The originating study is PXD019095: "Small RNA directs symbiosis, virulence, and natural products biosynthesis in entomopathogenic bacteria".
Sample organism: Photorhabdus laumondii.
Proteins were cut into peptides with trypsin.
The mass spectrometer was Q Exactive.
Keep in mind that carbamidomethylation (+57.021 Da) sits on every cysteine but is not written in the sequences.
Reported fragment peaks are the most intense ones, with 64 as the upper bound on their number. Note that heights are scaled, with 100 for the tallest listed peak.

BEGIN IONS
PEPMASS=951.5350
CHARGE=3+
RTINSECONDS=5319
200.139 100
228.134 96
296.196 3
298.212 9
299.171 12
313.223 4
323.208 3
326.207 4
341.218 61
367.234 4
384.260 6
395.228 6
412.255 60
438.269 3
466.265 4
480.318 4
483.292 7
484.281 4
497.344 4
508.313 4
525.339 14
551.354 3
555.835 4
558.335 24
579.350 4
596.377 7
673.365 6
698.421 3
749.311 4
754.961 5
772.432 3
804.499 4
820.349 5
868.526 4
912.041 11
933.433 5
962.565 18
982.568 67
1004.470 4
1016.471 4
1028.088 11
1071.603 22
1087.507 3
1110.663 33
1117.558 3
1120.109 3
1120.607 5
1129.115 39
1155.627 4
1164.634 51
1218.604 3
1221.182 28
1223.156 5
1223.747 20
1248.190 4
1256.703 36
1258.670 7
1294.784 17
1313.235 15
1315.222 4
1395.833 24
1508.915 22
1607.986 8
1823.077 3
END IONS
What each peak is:
200.139	a2
228.134	b2
298.212	int IIA
313.223	a3
323.208	b3-H2O
341.218	b3
384.260	a4
395.228	b4-NH3
412.255	b4
497.344	a5
508.313	b5-NH3
525.339	b5
555.835	y11²⁺
558.335	y6
579.350	b6-NH3
596.377	b6
673.365	y7
698.421	y14²⁺
754.961	y15²⁺
772.432	y8
804.499	y16²⁺
868.526	y17²⁺
912.041	y18²⁺
962.565	y19²⁺
982.568	y10
1028.088	y20²⁺
1071.603	y21²⁺
1110.663	y11
1117.558	b11
1120.109	y22-H2O²⁺
1120.607	y22-NH3²⁺
1129.115	y22²⁺
1155.627	y23-H2O²⁺
1164.634	y23²⁺
1221.182	y24²⁺
1223.747	y12
1248.190	y25-NH3²⁺
1256.703	y25²⁺
1294.784	y13
1313.235	y26²⁺
1395.833	y14
1508.915	y15
1607.986	y16
1823.077	y18
Peptide matches:
- NIIALADSMTSQVLTAIKPLVDAAGIAR | 99%
Precursor error: -0.3 ppm | Intensity explained: 91% | Cleavages seen: 20 of 27 | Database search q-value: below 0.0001 | Order taken from the database: N1-I2, P19-L20, A23-R28